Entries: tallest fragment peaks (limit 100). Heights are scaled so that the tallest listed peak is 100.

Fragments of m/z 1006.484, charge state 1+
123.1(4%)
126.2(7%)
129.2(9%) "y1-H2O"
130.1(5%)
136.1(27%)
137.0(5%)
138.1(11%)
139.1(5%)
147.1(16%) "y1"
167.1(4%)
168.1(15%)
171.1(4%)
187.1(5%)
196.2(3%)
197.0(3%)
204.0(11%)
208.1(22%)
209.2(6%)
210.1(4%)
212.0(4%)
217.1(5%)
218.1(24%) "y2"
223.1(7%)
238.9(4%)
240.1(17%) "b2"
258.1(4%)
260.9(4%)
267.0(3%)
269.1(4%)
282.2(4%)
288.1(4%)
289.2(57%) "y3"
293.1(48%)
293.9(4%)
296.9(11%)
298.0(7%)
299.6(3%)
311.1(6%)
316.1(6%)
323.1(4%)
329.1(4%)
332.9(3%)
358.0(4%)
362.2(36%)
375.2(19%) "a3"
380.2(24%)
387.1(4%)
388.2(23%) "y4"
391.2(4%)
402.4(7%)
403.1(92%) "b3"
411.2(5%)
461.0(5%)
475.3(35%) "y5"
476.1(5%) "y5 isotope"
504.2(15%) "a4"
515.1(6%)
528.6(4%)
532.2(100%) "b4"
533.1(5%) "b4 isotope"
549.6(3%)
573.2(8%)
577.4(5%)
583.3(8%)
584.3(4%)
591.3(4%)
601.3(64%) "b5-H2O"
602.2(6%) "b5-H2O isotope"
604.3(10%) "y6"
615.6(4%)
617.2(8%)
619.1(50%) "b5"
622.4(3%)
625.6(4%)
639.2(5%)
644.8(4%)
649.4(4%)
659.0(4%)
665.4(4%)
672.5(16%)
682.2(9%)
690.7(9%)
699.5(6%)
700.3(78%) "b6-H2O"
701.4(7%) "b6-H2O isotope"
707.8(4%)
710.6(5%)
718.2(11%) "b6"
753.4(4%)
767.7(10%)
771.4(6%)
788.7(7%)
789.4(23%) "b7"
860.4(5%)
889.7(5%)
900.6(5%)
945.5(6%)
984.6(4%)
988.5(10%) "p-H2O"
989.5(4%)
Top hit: [-17.0265]-QQYESVAAK
Assignment confidence: almost certain, 99%
Close rivals: none close
Bond coverage: 7 of 8 | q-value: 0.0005 | Protein's organism: Homo sapiens

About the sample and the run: Organism of origin: Homo sapiens. Sample conditions: material: cells; treatment: mock; extract: anti-V5 immunoprecipitation, in-gel tryptic digest; method: nanoLC-MS/MS, Orbitrap Fusion. Digestion protease: trypsin. The fragmentation method was HCD. Fragment m/z values are accurate only to about 0.5.